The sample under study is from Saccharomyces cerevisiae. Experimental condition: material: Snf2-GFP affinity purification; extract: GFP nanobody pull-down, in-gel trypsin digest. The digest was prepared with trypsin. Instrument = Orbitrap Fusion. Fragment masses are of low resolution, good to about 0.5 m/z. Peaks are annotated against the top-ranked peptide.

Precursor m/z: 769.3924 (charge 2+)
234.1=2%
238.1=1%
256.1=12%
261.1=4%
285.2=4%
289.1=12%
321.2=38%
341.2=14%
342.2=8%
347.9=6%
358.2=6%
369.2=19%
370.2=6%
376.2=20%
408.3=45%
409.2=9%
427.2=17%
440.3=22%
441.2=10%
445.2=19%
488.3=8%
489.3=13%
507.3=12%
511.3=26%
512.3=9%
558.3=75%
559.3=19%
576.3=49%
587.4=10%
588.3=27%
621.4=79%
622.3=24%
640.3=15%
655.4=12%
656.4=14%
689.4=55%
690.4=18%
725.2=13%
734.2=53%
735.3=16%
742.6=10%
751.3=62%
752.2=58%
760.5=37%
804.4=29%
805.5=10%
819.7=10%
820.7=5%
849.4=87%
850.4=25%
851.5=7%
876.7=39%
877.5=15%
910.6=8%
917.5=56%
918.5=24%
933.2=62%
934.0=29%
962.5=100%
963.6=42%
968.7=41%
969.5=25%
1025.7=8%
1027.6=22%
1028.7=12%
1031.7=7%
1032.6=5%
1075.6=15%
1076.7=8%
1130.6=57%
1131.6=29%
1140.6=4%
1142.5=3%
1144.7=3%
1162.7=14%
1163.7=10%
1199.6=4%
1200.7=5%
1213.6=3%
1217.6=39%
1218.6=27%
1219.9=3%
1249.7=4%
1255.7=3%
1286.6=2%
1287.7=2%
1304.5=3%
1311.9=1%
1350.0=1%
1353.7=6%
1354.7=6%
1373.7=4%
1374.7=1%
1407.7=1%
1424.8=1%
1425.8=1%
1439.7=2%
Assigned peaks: y9 = 962.5, y8 = 849.4, y6 = 621.4, b5-H2O = 558.3, b10 = 1130.6, b8 = 917.5, b6 = 689.4, b5 = 576.3, y4 = 408.3, y9 isotope = 963.6, b11 = 1217.6, y3 = 321.2, parent-H2O 2+ = 760.5, b7 = 804.4, b10 isotope = 1131.6, b11 isotope = 1218.6, y8 isotope = 850.4, b8 isotope = 918.5, y6 isotope = 622.3, b3 = 376.2, b4-H2O = 445.2, b5-H2O isotope = 559.3, b6 isotope = 690.4, y10 = 1075.6, y11 = 1162.7, y5-H2O = 489.3, y5 = 507.3, b2 = 289.1, b7 isotope = 805.5, y11 isotope = 1163.7, y4 isotope = 409.2, y10 isotope = 1076.7, b9 = 1031.7, b3-H2O = 358.2, b9 isotope = 1032.6, b11-NH3 = 1200.7, y12 = 1249.7, b13-H2O = 1373.7, a2 = 261.1, b11-H2O = 1199.6, y11-H2O = 1144.7, b12-H2O = 1286.6, y2 = 234.1
Putative peptide: [Formyl]-M[Oxidation]LSSILDINVSSSK
P(correct): 0.90
Mods: formylation on the N-terminus and oxidation on M1 | Theoretical neutral mass: 1536.7705 Da | Bonds covered: 11 of 13 | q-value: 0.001 | Protein's organism: Saccharomyces cerevisiae | Precursor neutral mass: 1536.770 Da | Order not fixed by the main ion series: M1-L2, S13-K14